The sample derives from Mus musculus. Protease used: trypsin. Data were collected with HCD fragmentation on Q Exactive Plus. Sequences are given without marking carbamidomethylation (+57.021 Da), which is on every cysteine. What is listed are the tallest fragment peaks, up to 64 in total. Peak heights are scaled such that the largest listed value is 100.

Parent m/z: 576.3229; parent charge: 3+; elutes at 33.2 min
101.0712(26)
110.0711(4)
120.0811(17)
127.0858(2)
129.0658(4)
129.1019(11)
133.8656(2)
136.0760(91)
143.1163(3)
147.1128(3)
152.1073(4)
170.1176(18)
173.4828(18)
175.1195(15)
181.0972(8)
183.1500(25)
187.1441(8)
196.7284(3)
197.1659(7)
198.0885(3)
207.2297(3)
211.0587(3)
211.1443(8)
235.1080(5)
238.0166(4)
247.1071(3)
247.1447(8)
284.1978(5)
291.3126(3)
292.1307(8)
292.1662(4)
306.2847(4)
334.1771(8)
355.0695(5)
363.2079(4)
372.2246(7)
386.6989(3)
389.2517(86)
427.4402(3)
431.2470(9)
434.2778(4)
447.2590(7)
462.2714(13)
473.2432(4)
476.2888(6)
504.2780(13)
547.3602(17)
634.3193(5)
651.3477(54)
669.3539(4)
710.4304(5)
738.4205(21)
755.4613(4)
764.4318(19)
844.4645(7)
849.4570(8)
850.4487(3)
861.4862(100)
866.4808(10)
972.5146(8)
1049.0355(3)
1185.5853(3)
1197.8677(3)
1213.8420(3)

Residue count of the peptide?
Number of residues: 13.

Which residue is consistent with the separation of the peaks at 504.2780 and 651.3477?
With a residue mass of 147.0684, phenylalanine (F) matches the gap of 147.0697.

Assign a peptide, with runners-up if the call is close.
KYAVLYQPLFDK[hydroxyisobutyryl]R (good, 90%)

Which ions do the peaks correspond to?
175.12 = y1, 389.25 = y2, 504.28 = y3, 651.35 = y4, 764.43 = y5, 861.49 = y6, 431.25 = y6^2, 292.17 = b2, 363.21 = b3, 462.27 = b4, 738.42 = b6, 866.48 = b7, 372.22 = y2-NH3, 634.32 = y4-NH3, 844.46 = y6-NH3, 972.51 = y7-NH3, 849.46 = b7-NH3, 434.28 = a4, 710.43 = a6, 183.15 = internal-PL-CO, 211.14 = internal-PL, 235.11 = internal-YA, 284.20 = internal-AVL, 292.13 = internal-YQ, 334.18 = internal-YAV, 447.26 = internal-YAVL, 473.24 = internal-PLFD, 101.07 = imm(Q), 120.08 = imm(F), 136.08 = imm(Y)